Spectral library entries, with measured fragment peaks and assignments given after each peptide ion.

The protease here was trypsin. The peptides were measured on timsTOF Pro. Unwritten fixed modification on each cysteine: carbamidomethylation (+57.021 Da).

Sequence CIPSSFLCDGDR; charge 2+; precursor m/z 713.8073
m/z 229.099, I 10
m/z 246.125, I 87, assignment a2
m/z 272.123, I 13, assignment int(PSS)
m/z 274.121, I 31, assignment b2
m/z 347.164, I 40, assignment y3
m/z 402.179, I 11
m/z 504.276, I 16
m/z 622.218, I 62, assignment y5
m/z 735.305, I 100, assignment y6
m/z 807.333, I 22
m/z 809.884, I 10
m/z 882.366, I 39, assignment y7
m/z 969.405, I 99, assignment y8
m/z 969.439, I 14
m/z 1056.437, I 127, assignment y9
m/z 1135.450, I 15
m/z 1135.472, I 34, assignment y10-H2O
m/z 1153.488, I 1000, assignment y10
m/z 1266.582, I 25, assignment y11
Probability: 99%

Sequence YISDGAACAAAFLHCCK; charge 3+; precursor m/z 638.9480
m/z 242.076, I 149
m/z 249.157, I 97, assignment a2
m/z 278.089, I 101
m/z 298.101, I 107
m/z 311.130, I 171
m/z 311.141, I 95
m/z 331.125, I 98, assignment int(SDGA)
m/z 352.632, I 97
m/z 400.145, I 136
m/z 433.666, I 127
m/z 437.872, I 108
m/z 458.127, I 111, assignment int(HCC)
m/z 458.314, I 98
m/z 465.673, I 94
m/z 467.169, I 386, assignment y3
m/z 492.167, I 91
m/z 501.176, I 97
m/z 502.205, I 188
m/z 508.193, I 105
m/z 516.889, I 114
m/z 544.233, I 171
m/z 544.258, I 123
m/z 557.372, I 113
m/z 558.273, I 121
m/z 571.260, I 111
m/z 578.750, I 108
m/z 604.229, I 1000, assignment y4
m/z 606.300, I 105
m/z 611.327, I 199
m/z 617.354, I 103
m/z 625.271, I 110
m/z 625.762, I 110
m/z 629.409, I 130
m/z 631.266, I 139
m/z 678.232, I 136
m/z 689.280, I 136
m/z 691.300, I 104
m/z 693.354, I 118
m/z 698.296, I 95
m/z 700.325, I 194
m/z 717.313, I 646, assignment y5
m/z 721.002, I 92
m/z 727.024, I 110
m/z 729.285, I 116
m/z 736.817, I 120
m/z 760.366, I 98
m/z 768.343, I 295
m/z 771.361, I 341
m/z 779.407, I 91
m/z 784.373, I 117
m/z 786.715, I 189
m/z 822.842, I 107
m/z 862.462, I 175
m/z 864.383, I 735, assignment y6
m/z 935.411, I 617, assignment y7
m/z 942.873, I 98
m/z 1006.449, I 578, assignment y8
m/z 1006.487, I 92
m/z 1077.505, I 98, assignment y9
m/z 1078.503, I 459
m/z 1237.529, I 358, assignment y10
m/z 1294.519, I 103
m/z 1308.563, I 182, assignment y11
m/z 1638.668, I 330, assignment y15
Probability: 99%

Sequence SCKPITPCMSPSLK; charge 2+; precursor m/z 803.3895
m/z 249.073, I 28
m/z 274.088, I 33
m/z 347.224, I 25, assignment y3
m/z 362.198, I 20
m/z 415.226, I 29
m/z 444.284, I 23, assignment y4
m/z 455.143, I 23
m/z 473.213, I 23, assignment b4
m/z 489.245, I 27
m/z 526.718, I 30
m/z 529.218, I 20
m/z 531.312, I 19, assignment y5
m/z 615.813, I 54, assignment y11^2
m/z 620.290, I 31
m/z 629.251, I 20
m/z 637.626, I 33
m/z 642.238, I 23
m/z 659.344, I 23
m/z 667.328, I 23
m/z 670.342, I 21
m/z 679.859, I 142, assignment y12^2
m/z 687.343, I 26, assignment b6
m/z 687.457, I 23
m/z 688.759, I 19
m/z 691.858, I 33
m/z 696.227, I 20
m/z 696.765, I 29
m/z 711.337, I 19
m/z 715.371, I 22
m/z 721.825, I 18, assignment b13-NH3^2
m/z 724.228, I 19
m/z 726.626, I 23
m/z 731.413, I 37
m/z 739.338, I 23
m/z 751.885, I 23
m/z 753.910, I 26
m/z 755.325, I 18
m/z 757.878, I 19
m/z 764.372, I 23
m/z 781.372, I 27
m/z 786.838, I 54
m/z 791.338, I 19
m/z 794.393, I 30, assignment p-H2O^2
m/z 794.876, I 20, assignment p-NH3^2
m/z 794.911, I 26
m/z 796.891, I 34
m/z 805.359, I 25, assignment y7-NH3
m/z 822.387, I 23, assignment y7
m/z 828.419, I 18
m/z 830.391, I 18
m/z 830.455, I 20
m/z 859.265, I 20
m/z 902.354, I 25
m/z 919.430, I 93, assignment y8
m/z 920.442, I 95, assignment y8 iso1
m/z 922.419, I 23
m/z 1021.477, I 26
m/z 1068.612, I 30
m/z 1077.486, I 23
m/z 1230.618, I 172, assignment y11
m/z 1232.654, I 18
m/z 1476.661, I 18
m/z 1605.774, I 1000, assignment p
m/z 1607.831, I 102
Probability: 99%

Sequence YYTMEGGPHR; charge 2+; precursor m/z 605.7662
m/z 158.143, I 47
m/z 252.148, I 80
m/z 254.146, I 69
m/z 261.088, I 52, assignment int(ME)
m/z 274.187, I 52
m/z 299.134, I 104, assignment a2
m/z 312.175, I 44, assignment y2
m/z 327.132, I 180, assignment b2
m/z 357.153, I 43
m/z 391.657, I 55
m/z 392.202, I 61, assignment y3-NH3
m/z 402.083, I 56
m/z 410.167, I 92, assignment b3-H2O
m/z 411.086, I 47
m/z 428.178, I 79, assignment b3
m/z 433.696, I 53, assignment y8-H2O^2
m/z 436.703, I 48
m/z 443.675, I 49
m/z 455.190, I 50
m/z 466.252, I 53, assignment y4
m/z 467.252, I 93
m/z 471.213, I 43
m/z 475.214, I 48
m/z 487.160, I 60
m/z 498.648, I 52
m/z 503.132, I 63
m/z 515.230, I 43, assignment y9-H2O^2
m/z 523.091, I 43
m/z 523.270, I 501, assignment y5
m/z 527.161, I 109
m/z 527.248, I 151
m/z 533.279, I 44
m/z 534.735, I 42
m/z 545.219, I 48
m/z 545.303, I 44
m/z 549.234, I 49
m/z 553.223, I 54
m/z 556.686, I 49
m/z 556.749, I 45
m/z 570.269, I 50
m/z 581.239, I 45
m/z 582.765, I 59
m/z 588.248, I 44
m/z 634.300, I 87, assignment y6-H2O
m/z 652.314, I 771, assignment y6
m/z 659.340, I 56
m/z 723.330, I 50
m/z 727.269, I 42, assignment b6-H2O
m/z 728.301, I 49
m/z 736.359, I 74
m/z 783.351, I 690, assignment y7
m/z 806.371, I 49
m/z 812.296, I 45
m/z 825.367, I 69
m/z 840.376, I 127
m/z 855.348, I 45
m/z 866.389, I 227, assignment y8-H2O
m/z 866.485, I 56
m/z 884.401, I 1000, assignment y8
m/z 894.376, I 67
m/z 1047.460, I 249, assignment y9
m/z 1181.538, I 116
m/z 1209.547, I 279
m/z 1564.888, I 146
Probability: 99%

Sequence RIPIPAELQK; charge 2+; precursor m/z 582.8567
m/z 257.155, I 64
m/z 259.143, I 51
m/z 270.192, I 66, assignment b2
m/z 298.135, I 134, assignment int(PAE)
m/z 314.154, I 58
m/z 354.153, I 49
m/z 370.155, I 51
m/z 388.252, I 83, assignment y3
m/z 399.217, I 45
m/z 403.193, I 51
m/z 416.215, I 78
m/z 421.186, I 72
m/z 452.331, I 343, assignment a4
m/z 458.295, I 59
m/z 464.308, I 70
m/z 480.323, I 405, assignment b4
m/z 481.313, I 64
m/z 486.252, I 47
m/z 503.291, I 66
m/z 516.336, I 53
m/z 539.276, I 49, assignment int(PAELQ)
m/z 545.237, I 59
m/z 571.305, I 58, assignment y5-NH3
m/z 573.258, I 76
m/z 574.300, I 115
m/z 574.344, I 171, assignment p-NH3^2
m/z 594.305, I 77
m/z 613.324, I 60
m/z 620.416, I 169
m/z 623.423, I 74
m/z 640.353, I 47
m/z 648.416, I 628, assignment b6
m/z 668.355, I 47, assignment y6-NH3
m/z 668.375, I 48
m/z 670.366, I 62
m/z 685.382, I 236, assignment y6
m/z 699.363, I 59
m/z 722.321, I 57
m/z 749.473, I 292
m/z 750.430, I 63
m/z 757.424, I 78
m/z 757.463, I 52
m/z 777.458, I 1000, assignment b7
m/z 778.478, I 80
m/z 780.468, I 83, assignment y7-H2O
m/z 795.482, I 51
m/z 804.339, I 47
m/z 846.520, I 51
m/z 862.549, I 728, assignment a8
m/z 862.592, I 55
m/z 863.621, I 90
m/z 876.382, I 48
m/z 878.494, I 60, assignment y8-NH3
m/z 883.453, I 63
m/z 890.538, I 166, assignment b8
m/z 895.527, I 107, assignment y8
m/z 907.552, I 101
m/z 909.569, I 92
m/z 971.391, I 67
m/z 974.580, I 49
m/z 991.618, I 107
m/z 1018.598, I 212, assignment b9
m/z 1019.587, I 56
m/z 1029.510, I 51
Probability: 99%